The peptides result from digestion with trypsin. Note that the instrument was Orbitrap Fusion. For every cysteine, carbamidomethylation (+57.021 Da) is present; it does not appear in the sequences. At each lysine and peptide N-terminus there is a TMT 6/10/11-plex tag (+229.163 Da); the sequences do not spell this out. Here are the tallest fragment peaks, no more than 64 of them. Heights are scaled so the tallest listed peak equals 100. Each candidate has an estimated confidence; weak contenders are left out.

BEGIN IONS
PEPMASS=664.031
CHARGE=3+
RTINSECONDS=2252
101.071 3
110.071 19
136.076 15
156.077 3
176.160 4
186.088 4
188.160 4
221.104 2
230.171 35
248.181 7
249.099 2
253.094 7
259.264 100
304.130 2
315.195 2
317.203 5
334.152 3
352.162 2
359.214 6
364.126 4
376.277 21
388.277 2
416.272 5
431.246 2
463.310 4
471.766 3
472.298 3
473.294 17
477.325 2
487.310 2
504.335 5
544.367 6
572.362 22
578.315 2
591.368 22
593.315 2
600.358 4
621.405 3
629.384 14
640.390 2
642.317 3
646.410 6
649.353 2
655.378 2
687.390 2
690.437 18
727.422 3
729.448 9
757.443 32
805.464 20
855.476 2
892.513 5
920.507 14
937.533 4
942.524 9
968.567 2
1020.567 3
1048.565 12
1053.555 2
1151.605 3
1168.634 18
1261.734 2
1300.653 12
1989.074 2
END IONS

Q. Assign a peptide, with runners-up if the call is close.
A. SVGVGQYQHDVSQK (0.99)

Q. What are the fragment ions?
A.
230.171	intact tag
757.443	b6
591.368	y3
572.362	b4
376.277	y1
805.464	y5
110.071	imm(H)
690.437	y4
473.294	b3
136.076	imm(Y)
920.507	b7
629.384	b5
1048.565	b8
1300.653	b10
942.524	y6
729.448	a6
253.094	HD internal
544.367	a4
892.513	a7
504.335	y2
317.203	b1
416.272	b2
186.088	GQ internal
471.766	y6++
101.071	imm(Q)
1020.567	a8
642.317	b10-NH3++
388.277	a2
1053.555	y7-NH3
487.310	y2-NH3
593.315	b9++
352.162	HDV internal

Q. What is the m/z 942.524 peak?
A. The peak at m/z 942.524 is the ion y6, which here means the last 6 residues (HDVSQK), charge 1+.